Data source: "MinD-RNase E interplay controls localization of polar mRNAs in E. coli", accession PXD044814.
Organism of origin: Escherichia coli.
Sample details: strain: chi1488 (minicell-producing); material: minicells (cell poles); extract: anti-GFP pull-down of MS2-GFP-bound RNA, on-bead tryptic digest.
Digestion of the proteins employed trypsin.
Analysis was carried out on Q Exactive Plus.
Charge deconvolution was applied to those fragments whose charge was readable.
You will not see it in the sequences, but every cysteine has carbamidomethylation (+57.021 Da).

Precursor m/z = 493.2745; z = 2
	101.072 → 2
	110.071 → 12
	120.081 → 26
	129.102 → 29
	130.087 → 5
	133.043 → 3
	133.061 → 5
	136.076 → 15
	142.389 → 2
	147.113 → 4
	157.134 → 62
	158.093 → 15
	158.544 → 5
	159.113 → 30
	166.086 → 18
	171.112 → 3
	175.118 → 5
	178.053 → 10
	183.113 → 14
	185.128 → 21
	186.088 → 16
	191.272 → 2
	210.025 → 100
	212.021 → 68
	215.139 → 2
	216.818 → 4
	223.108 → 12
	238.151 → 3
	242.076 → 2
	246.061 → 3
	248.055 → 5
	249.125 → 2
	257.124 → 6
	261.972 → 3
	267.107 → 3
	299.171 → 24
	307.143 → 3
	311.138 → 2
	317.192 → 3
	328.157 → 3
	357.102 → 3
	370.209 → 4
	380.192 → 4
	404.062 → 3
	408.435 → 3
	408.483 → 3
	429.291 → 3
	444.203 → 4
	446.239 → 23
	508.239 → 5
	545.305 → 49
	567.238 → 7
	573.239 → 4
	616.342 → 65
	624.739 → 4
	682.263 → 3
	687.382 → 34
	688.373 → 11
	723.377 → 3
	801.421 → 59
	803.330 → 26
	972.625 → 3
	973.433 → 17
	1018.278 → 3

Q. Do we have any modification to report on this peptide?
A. Modifications to report: none.

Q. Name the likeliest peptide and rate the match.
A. ALNAAVEAAR
Confidence: 0.99
Also possible: none in contention

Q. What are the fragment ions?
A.
157.134	a2
158.093	y1-17
171.112	int AV
175.118	y1
185.128	b2
186.088	int NA
257.124	int NAA
299.171	b3
317.192	y3
370.209	b4
446.239	y4
545.305	y5
616.342	y6
687.382	y7
801.421	y8

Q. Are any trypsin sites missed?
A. No, none.

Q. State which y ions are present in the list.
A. y1, y3, y4, y5, y6, y7 and y8.

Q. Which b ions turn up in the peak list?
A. b2, b3 and b4.